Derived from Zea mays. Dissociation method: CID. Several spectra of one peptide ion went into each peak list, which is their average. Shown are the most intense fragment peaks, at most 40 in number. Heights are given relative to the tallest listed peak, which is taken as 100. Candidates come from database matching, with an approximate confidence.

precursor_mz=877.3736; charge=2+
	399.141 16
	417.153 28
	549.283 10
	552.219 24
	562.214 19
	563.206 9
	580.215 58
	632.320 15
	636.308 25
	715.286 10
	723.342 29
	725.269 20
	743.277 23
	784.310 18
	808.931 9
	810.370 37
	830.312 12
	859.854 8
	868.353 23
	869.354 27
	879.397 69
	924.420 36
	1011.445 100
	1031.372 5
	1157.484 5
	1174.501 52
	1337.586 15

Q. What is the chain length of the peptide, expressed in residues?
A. Number of residues: 16.

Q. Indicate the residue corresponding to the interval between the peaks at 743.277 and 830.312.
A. Subtraction gives 87.035, which matches the residue mass of serine (S) (87.032).

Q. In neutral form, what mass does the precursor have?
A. Applying (m/z − 1.00728) × 2 yields 1752.733 Da.

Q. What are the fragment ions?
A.
y5: 549.283
y6: 636.308
y7: 723.342
y8: 810.370
y9: 924.420
y10: 1011.445
y11: 1174.501
y12: 1337.586
y14(2+): 784.310
b4: 417.153
b5: 580.215
b6: 743.277
b7: 830.312
b9: 1031.372
y11-NH3: 1157.484
b4-H2O: 399.141
b5-H2O: 562.214
b6-H2O: 725.269
a5: 552.219
a6: 715.286
p-H2O(2+): 868.353

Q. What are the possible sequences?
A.
1. SVDDYYSNSSSSDSIK 99%

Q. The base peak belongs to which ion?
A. The peak at m/z 1011.445 is assigned to y10, which represents the last 10 residues (SNSSSSDSIK), charge 1+.

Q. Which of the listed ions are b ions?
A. b4, b5, b6, b7 and b9.

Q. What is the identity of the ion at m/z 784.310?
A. Ion y14(2+) is the peak at m/z 784.310: the last 14 residues (DDYYSNSSSSDSIK), charge 2+.

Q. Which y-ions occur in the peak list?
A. y5, y6, y7, y8, y9, y10, y11, y12 and y14.